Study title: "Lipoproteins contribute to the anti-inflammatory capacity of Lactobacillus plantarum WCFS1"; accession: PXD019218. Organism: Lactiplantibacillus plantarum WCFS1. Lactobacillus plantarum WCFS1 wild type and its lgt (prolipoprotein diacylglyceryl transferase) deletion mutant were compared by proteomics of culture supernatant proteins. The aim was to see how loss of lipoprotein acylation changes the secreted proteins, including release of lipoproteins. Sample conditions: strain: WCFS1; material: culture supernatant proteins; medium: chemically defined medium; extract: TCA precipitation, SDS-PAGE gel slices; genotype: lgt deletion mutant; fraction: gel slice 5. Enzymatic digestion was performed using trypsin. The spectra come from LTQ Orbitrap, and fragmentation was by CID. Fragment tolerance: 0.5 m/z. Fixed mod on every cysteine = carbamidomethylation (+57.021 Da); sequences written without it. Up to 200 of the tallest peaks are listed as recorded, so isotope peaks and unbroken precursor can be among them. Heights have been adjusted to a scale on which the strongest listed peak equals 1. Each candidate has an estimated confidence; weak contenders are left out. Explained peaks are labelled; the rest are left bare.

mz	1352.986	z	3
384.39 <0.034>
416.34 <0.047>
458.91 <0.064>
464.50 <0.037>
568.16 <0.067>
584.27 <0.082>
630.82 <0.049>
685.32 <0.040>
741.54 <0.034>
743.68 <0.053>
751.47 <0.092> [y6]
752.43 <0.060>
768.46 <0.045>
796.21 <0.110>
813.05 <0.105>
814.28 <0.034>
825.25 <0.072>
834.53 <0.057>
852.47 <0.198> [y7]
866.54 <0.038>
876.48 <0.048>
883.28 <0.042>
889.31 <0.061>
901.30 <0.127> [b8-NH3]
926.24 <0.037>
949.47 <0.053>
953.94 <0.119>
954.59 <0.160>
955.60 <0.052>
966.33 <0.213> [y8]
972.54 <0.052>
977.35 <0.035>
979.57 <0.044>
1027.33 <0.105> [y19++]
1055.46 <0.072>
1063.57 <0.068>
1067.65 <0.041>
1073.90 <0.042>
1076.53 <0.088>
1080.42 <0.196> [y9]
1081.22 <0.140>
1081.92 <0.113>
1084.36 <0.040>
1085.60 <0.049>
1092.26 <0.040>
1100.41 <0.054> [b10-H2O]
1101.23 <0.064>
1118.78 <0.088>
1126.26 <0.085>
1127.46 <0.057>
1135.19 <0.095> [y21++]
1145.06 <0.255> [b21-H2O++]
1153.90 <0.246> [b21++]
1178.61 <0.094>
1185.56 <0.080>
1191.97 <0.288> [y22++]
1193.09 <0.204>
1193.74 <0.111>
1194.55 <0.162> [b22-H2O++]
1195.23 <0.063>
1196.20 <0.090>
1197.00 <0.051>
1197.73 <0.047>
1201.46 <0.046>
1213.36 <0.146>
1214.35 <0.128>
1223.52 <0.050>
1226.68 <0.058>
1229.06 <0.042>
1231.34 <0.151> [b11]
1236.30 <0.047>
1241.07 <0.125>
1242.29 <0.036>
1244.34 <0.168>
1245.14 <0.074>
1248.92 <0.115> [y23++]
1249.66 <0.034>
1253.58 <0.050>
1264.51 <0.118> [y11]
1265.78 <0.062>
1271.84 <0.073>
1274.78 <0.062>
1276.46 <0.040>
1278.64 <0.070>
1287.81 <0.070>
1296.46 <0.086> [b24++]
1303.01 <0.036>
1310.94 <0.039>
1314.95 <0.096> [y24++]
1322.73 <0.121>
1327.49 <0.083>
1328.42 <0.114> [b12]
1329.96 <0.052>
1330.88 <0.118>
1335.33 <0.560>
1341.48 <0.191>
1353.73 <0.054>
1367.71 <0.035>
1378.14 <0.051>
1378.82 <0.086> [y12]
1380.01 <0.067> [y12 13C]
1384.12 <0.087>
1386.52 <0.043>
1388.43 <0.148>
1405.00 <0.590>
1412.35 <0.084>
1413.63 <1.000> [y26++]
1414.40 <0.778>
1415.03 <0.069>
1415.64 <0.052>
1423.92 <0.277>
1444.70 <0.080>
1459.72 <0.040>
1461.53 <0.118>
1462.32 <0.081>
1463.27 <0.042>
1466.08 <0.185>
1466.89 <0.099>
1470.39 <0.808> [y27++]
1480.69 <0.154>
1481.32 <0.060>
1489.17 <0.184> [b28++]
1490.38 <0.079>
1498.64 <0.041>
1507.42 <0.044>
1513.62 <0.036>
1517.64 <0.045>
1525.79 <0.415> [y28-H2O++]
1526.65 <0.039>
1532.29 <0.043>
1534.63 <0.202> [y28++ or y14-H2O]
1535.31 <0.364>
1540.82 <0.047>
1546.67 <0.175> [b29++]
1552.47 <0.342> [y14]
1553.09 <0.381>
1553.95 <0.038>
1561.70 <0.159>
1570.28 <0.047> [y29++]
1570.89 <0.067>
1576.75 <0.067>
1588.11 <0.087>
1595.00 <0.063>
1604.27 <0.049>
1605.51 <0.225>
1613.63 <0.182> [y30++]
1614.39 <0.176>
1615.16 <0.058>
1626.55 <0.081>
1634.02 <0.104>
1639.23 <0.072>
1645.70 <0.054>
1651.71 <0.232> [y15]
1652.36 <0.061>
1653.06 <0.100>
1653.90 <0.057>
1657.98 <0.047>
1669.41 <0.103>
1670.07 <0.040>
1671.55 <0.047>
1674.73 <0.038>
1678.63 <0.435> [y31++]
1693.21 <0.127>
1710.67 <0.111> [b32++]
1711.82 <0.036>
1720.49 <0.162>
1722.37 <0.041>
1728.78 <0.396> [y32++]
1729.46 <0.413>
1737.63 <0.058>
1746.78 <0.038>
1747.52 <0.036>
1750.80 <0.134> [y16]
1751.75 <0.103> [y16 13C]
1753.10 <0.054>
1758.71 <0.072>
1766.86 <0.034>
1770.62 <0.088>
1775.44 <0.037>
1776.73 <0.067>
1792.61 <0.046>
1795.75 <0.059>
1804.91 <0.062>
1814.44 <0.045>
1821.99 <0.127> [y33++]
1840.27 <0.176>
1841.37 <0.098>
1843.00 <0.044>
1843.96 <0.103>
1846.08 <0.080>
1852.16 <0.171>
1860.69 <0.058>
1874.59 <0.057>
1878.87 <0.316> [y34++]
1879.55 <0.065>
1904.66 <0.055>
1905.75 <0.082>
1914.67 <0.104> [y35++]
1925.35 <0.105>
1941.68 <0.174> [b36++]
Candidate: QTANWTESAELPTMDISKSTDVVSSNALNNTNEGLYR
Match probability: 99%
Mods: none
Theoretical neutral mass: 4055.9018 Da
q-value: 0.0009
Protein match: Oligopeptide ABC transporter, substrate binding protein (oppA, F9UN51)
Taxon: Lactiplantibacillus plantarum
Neutral mass: 4055.936 Da